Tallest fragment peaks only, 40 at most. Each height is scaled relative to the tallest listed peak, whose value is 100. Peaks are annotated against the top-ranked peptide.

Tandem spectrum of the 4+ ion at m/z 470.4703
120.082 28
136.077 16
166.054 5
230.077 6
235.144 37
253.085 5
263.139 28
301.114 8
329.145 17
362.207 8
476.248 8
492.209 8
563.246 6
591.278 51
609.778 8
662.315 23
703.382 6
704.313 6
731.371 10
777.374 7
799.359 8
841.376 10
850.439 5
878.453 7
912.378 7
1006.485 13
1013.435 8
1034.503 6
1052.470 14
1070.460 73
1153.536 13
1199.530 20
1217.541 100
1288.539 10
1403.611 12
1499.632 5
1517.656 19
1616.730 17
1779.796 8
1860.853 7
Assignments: 166.054 y1; 253.085 y2; 704.313 y6; 841.376 y7; 1217.541 y11; 1403.611 y13; 1517.656 y14; 1616.730 y15; 1779.796 y16; 263.139 b2; 362.207 b3; 476.248 b4; 591.278 b5; 662.315 b6; 777.374 y7-CH4SO; 1006.485 y10-CH4SO; 1052.470 y10-H2O; 1199.530 y11-H2O; 1499.632 y14-H2O; 235.144 a2; 230.077 int(ND); 301.114 int(NDA); 329.145 int(VND); 492.209 int(YVND); 120.082 immonium F; 136.077 immonium Y
Peptide call: VYVNDAFGTAHRAHSSM[Oxidation] (confidence 0.99)
PTMs: oxidation on M17
Formula: C80H119N25O26S
Monoisotopic mass: 1877.8479 Da
Precursor error: +2.2 ppm
Bonds covered: 10 of 16
Precursor neutral mass: 1877.852 Da
Stretches of unproven order: F7-A10, R12-S15

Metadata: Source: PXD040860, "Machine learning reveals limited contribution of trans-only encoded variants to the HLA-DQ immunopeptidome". Species sampled: Homo sapiens. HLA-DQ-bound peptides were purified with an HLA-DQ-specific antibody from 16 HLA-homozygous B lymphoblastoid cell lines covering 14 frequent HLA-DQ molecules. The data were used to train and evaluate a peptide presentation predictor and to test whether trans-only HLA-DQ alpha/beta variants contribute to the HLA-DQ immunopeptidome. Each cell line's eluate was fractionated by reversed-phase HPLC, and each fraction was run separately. Experimental condition: run type: fraction series; strain: IHW09090; material: HLA-homozygous B lymphoblastoid cells; medium: RPMI with 15% fetal bovine serum and sodium pyruvate; extract: HLA-DQ-bound peptides (SPVL3 antibody affinity eluate); fraction: RP-HPLC fraction 19. The peptides under study were measured in the absence of a protease digestion step. The instrument used was TripleTOF 5600.